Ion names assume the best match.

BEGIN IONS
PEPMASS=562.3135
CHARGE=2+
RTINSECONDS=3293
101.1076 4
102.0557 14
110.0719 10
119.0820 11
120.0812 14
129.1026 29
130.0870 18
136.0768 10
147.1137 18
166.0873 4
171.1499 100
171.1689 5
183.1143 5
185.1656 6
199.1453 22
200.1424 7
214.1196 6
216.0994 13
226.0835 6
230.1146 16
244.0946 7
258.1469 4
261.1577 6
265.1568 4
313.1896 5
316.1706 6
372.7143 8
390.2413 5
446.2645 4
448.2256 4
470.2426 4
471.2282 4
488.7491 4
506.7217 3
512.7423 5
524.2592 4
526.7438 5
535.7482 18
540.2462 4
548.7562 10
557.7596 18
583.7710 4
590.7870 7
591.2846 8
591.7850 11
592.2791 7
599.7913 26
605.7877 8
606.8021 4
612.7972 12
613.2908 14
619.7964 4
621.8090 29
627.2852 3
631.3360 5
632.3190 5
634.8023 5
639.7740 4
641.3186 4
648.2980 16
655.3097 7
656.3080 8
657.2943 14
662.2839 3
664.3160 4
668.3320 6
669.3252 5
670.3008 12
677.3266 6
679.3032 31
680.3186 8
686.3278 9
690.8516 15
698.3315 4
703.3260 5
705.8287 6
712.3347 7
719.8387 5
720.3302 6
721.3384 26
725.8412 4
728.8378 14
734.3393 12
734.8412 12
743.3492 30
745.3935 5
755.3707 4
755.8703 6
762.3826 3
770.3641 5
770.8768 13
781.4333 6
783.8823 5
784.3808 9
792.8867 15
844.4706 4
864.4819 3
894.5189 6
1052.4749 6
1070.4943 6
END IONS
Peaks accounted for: 147.1137 = y1 +K, 261.1577 = y2 +N, 781.4333 = y6, 894.5189 = y7 +L, 230.1146 = b2 +TQ, 129.1026 = y1-H2O, 130.0870 = y1-NH3, 101.1076 = Imm-K, 136.0768 = Imm-Y
Sequences that fit:
1. TQLLYMLNK, probability 0.75

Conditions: Sample origin: Saccharomyces cerevisiae. The sample: material: mitochondria; genotype: wild type; method: Orbitrap Exploris 480, DDA positive mode. Digested with trypsin. Note that fragmentation was by HCD.